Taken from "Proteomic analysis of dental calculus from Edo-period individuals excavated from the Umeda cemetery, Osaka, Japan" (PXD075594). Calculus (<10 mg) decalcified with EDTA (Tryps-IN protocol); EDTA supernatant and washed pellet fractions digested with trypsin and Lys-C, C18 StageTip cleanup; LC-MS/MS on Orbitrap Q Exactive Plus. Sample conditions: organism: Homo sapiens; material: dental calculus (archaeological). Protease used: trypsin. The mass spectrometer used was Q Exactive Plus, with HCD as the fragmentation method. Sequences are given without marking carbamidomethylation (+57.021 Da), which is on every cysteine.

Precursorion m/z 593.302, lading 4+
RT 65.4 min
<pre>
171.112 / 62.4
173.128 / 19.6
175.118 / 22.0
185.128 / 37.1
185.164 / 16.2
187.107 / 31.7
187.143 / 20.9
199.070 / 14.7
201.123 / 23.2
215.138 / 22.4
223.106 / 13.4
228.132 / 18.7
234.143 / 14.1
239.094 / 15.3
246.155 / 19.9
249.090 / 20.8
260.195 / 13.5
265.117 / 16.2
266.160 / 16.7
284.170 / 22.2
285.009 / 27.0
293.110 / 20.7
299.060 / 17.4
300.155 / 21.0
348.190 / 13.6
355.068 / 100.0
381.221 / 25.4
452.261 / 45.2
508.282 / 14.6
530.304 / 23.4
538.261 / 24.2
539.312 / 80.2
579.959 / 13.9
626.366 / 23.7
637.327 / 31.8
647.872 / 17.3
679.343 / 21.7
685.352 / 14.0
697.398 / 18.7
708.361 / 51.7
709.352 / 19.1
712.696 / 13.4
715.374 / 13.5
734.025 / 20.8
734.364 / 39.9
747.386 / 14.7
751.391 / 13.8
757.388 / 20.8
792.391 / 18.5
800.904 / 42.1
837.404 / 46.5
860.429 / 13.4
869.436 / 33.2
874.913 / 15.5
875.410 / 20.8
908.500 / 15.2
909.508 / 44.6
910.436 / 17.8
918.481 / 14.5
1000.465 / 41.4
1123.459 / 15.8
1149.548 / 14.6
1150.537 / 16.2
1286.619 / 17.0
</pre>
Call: GIM(ox)TTIHSYTGDQRVLD(me)APHK (prob. 25%) / GIM(ox)TTIHSYTGDQR(me)VLDAPHK (prob. 15%)
Localization is not certain.
Neutral mass: 2369.179 Da
Fragment matches, taking the likeliest candidate:
- 171.112: b(2)
- 266.160: y(2)-H2O
- 284.170: y(2)
- 381.221: y(3)
- 452.261: y(4)
- 530.304: y(9)-H2O(2+)
- 539.312: y(9)(2+)
- 579.959: y(15)(3+)
- 734.025: y(19)(3+)
- 734.364: y(19)(3+)+i
- 757.388: y(13)(2+)
- 792.391: y(14)-NH3(2+)
- 800.904: y(14)(2+)
- 860.429: y(15)-H2O(2+)
- 869.436: y(15)(2+)